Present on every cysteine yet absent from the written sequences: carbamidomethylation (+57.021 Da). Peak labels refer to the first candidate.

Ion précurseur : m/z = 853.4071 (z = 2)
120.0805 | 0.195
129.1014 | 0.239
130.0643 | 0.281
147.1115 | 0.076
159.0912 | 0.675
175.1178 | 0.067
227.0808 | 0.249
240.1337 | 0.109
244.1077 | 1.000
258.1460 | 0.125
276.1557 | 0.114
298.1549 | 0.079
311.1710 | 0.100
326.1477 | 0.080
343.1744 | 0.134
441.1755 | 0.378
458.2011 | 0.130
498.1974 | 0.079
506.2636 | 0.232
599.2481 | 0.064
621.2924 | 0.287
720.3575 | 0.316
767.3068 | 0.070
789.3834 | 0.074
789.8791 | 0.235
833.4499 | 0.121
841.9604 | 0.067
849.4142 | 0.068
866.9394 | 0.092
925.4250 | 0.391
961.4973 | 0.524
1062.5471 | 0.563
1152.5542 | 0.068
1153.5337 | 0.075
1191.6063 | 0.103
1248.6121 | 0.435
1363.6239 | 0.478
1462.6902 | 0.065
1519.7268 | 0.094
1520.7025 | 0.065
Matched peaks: 147.1115 [y1]; 276.1557 [y2]; 506.2636 [y4]; 621.2924 [y5]; 720.3575 [y6]; 833.4499 [y7]; 961.4973 [y9]; 1062.5471 [y10]; 1191.6063 [y11]; 1248.6121 [y12]; 1363.6239 [y13]; 1462.6902 [y14]; 1519.7268 [y15]; 244.1077 [b2]; 343.1744 [b3]; 458.2011 [b4]; 129.1014 [y1-H2O]; 258.1460 [y2-H2O]; 159.0912 [immonium W]
Proposed peptides:
  WGVDGETGAIVDMVEK	secure, 99%
Mods: none
Formula: C74H116N18O26S
Backbone bonds with an ion: 13 of 15
Taxon: Toxoplasma gondii
Precursor neutral mass: 1704.800 Da
Residues the ladder does not order: G8-A9, M13-V14

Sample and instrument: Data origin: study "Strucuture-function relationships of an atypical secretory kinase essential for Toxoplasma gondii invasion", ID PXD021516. The sample was prepared from Toxoplasma gondii GT1. Enzymatic digestion was performed using trypsin. Instrument used: Q Exactive Plus.